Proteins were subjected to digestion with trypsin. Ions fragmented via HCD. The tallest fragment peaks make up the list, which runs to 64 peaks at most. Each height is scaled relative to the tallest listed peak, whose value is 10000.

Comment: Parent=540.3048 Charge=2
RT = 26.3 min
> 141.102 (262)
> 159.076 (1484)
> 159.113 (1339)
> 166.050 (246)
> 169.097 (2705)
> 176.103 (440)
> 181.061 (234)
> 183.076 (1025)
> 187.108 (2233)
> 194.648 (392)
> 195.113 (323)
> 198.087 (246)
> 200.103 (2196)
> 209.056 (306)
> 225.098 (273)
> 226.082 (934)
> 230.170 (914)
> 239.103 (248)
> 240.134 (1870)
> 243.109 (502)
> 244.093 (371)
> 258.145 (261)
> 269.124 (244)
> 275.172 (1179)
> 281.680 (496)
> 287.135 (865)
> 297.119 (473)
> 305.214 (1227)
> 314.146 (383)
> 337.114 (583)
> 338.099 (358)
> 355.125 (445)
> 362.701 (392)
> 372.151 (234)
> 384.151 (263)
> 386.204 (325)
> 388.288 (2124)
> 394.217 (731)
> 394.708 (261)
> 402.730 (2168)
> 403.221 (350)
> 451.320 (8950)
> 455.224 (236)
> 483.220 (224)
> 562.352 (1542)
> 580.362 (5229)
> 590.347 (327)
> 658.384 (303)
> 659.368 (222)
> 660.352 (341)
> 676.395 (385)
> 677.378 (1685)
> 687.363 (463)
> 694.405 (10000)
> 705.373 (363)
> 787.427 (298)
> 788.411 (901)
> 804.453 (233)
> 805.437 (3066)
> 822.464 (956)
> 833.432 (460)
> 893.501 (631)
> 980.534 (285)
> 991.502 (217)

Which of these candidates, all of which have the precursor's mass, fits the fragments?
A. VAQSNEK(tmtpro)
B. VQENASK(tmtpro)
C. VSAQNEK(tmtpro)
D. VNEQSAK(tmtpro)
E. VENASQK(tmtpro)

The answer is C. Tally of matched b and y ions: 5 for A, 2 for B, 9 for C, 2 for D and 2 for E.

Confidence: almost certain, 99%
Ions assigned: {"internal SA": 159.076, "a(2)": 159.113, "b(2)-H2O": 169.097, "b(2)": 187.108, "internal AQ": 200.103, "internal NE-H2O": 226.082, "b(3)-H2O": 240.134, "internal QN": 243.109, "internal NE": 244.093, "b(3)": 258.145, "internal SAQ-H2O": 269.124, "internal SAQ": 287.135, "cleaved tag": 305.214, "internal AQN": 314.146, "internal QNE": 372.151, "b(4)": 386.204, "y(4)-H2O++": 402.730, "y(4)-NH3++": 403.221, "y(1)": 451.320, "b(5)-NH3": 483.220, "y(2)-H2O": 562.352, "y(2)": 580.362, "y(3)-H2O": 676.395, "y(3)-NH3": 677.378, "y(3)": 694.405, "y(4)-H2O": 804.453, "y(4)-NH3": 805.437, "y(4)": 822.464, "y(5)": 893.501, "y(6)": 980.534}